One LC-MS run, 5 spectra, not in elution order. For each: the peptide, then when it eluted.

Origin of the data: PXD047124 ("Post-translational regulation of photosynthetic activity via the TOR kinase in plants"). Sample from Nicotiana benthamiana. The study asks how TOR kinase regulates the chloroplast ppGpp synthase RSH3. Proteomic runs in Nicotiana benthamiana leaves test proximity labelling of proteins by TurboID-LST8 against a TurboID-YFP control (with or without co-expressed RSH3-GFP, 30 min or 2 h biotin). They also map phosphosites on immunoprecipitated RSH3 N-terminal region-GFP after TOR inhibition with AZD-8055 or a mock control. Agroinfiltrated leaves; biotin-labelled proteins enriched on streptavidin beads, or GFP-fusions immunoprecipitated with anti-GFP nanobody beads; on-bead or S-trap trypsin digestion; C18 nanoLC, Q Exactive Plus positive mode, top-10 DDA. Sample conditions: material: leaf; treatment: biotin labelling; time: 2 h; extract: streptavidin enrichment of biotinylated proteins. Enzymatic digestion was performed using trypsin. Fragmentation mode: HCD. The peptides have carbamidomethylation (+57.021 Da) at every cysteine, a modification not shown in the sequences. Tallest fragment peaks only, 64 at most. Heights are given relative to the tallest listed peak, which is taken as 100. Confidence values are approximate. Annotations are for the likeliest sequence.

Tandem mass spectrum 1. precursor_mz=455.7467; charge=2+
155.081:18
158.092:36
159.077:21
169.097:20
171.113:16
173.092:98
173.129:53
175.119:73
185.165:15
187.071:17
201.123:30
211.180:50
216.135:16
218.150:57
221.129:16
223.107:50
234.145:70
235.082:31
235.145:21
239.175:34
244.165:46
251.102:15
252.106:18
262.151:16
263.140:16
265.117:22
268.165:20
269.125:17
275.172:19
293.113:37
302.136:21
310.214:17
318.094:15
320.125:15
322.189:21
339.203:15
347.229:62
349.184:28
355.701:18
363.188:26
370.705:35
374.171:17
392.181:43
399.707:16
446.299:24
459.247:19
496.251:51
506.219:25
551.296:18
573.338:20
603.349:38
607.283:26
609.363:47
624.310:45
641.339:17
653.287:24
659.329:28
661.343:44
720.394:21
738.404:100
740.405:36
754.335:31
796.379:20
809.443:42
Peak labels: y2 234.145 | y3 347.229 | y4 446.299 | y5 609.363 | y6 738.404 | y7 809.443 | b2 173.092 | b3 302.136 | y2-H2O 216.135 | y6-H2O 720.394 | b2-H2O 155.081 | internal EYV-H2O 374.171 | internal EYV 392.181
Peptide call: TAEYVISK
How sure: 99%
RT (min): 15.1

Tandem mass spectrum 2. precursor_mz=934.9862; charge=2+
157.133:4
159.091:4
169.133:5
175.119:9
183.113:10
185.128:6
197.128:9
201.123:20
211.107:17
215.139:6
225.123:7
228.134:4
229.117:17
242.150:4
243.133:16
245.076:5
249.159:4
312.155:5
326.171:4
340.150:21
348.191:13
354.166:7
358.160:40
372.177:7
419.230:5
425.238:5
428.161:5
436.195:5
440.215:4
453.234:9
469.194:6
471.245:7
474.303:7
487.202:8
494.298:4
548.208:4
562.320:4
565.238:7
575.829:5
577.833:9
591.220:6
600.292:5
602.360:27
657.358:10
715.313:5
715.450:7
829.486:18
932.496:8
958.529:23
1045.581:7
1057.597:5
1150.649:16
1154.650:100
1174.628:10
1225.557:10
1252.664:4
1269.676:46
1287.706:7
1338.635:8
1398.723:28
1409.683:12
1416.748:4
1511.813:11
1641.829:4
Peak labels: y1 175.119 | y4 474.303 | y6 602.360 | y7 715.450 | y8 829.486 | y9 958.529 | y10 1057.597 | y11 1154.650 | y11++ 577.833 | y12 1269.676 | y13 1398.723 | y14 1511.813 | b2 229.117 | b3 358.160 | b4 471.245 | b5 600.292 | b6 715.313 | b2-H2O 211.107 | b3-H2O 340.150 | b4-H2O 453.234 | a2 201.123 | internal PV-CO 169.133 | internal PV 197.128 | internal EL-CO 215.139 | internal EL-H2O 225.123 | internal NI 228.134 | internal IGA 242.150 | internal EL 243.133 | internal ED 245.076 | internal DPV 312.155 | internal PVE 326.171 | internal ELE-H2O 354.166 | internal ELE 372.177 | internal PVEN 440.215 | internal ELED 487.202
Peptide call: EVELEDPVENIGASLVR
How sure: 99%
RT (min): 40.3

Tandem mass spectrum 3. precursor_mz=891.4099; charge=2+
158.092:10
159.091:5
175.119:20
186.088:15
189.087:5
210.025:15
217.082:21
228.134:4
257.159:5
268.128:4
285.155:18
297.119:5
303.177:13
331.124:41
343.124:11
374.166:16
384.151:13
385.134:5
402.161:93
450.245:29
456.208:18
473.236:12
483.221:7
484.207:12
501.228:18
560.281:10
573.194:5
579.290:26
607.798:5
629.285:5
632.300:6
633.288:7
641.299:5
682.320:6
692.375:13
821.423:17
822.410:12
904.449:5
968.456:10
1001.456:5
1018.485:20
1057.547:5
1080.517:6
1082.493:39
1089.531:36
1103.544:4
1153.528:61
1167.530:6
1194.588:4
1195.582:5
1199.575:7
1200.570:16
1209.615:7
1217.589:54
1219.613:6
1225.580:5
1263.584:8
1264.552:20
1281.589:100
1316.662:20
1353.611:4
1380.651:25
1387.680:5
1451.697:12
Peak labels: y1 175.119 | y2 303.177 | y3 450.245 | y4 579.290 | y5 692.375 | y6 821.423 | y7 968.456 | y8 1082.493 | y9 1153.528 | y10 1281.589 | y10++ 641.299 | y11 1380.651 | y12 1451.697 | b2 217.082 | b3 331.124 | b4 402.161 | b5 501.228 | b6 629.285 | y1-NH3 158.092 | y7-CH4SO 904.449 | y9-CH4SO 1089.531 | y10-CH4SO 1217.589 | y10-H2O 1263.584 | y10-NH3 1264.552 | y10-H2O++ 632.300 | y11-CH4SO 1316.662 | b4-H2O 384.151 | b4-NH3 385.134 | b5-H2O 483.221 | b5-NH3 484.207 | b7-H2O 682.320 | a2 189.087 | a4 374.166 | a5 473.236 | internal NA 186.088 | internal VQ 228.134 | internal NAV 285.155
Peptide call: SENAVQANM[+15.9949]ELEFQR
How sure: 99%
RT (min): 23.4

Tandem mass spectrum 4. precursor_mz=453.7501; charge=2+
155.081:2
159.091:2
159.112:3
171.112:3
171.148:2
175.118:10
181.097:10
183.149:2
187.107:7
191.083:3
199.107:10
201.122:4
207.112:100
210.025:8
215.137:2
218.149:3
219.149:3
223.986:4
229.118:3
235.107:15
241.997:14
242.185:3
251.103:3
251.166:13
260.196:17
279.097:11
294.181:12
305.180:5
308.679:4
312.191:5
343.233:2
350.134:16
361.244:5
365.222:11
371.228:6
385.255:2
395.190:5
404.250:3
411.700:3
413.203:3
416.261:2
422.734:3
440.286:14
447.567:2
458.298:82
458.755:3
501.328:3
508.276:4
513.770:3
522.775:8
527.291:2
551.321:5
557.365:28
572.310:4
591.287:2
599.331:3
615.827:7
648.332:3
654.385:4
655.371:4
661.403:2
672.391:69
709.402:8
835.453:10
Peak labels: y2 260.196 | y3 361.244 | y4 458.298 | y5 557.365 | y6 672.391 | y7 835.453 | b2 235.107 | b3 350.134 | y2-H2O 242.185 | y3-H2O 343.233 | y4-H2O 440.286 | y6-H2O 654.385 | y6-NH3 655.371 | a2 207.112 | internal PT-CO 171.112 | internal PT-H2O 181.097 | internal PT 199.107 | internal TL 215.137 | internal YD-CO 251.103 | internal YD 279.097 | internal PTL-H2O 294.181 | internal PTL 312.191 | internal DVPT 413.203
Peptide call: AYDVPTLK
How sure: 99%
RT (min): 21.7

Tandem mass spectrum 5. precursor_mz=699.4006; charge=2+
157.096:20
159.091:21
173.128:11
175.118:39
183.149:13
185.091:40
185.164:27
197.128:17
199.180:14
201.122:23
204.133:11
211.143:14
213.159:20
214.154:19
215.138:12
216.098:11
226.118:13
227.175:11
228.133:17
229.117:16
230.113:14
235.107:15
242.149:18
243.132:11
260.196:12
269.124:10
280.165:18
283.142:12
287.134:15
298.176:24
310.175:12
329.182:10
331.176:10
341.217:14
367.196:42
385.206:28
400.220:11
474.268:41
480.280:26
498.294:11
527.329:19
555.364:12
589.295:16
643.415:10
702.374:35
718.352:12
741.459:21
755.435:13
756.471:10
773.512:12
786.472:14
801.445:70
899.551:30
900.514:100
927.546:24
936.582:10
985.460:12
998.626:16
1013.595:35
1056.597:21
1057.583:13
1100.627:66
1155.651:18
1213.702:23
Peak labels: y1 175.118 | y4 474.268 | y5 589.295 | y6 702.374 | y7 801.445 | y8 900.514 | y9 1013.595 | y10 1100.627 | y11 1213.702 | b2 185.091 | b3 298.176 | b4 385.206 | b5 498.294 | y2-NH3 287.134 | y3-NH3 400.220 | b3-H2O 280.165 | b4-H2O 367.196 | b5-H2O 480.280 | a2 157.096 | internal LS-CO 173.128 | internal PL-CO 183.149 | internal IV-CO 185.164 | internal LS 201.122 | internal PL 211.143 | internal IV 213.159 | internal IE-CO 215.138 | internal LD 229.117 | internal IE 243.132
Peptide call: SPLSIVVLDGIER
How sure: 99%
RT (min): 41.0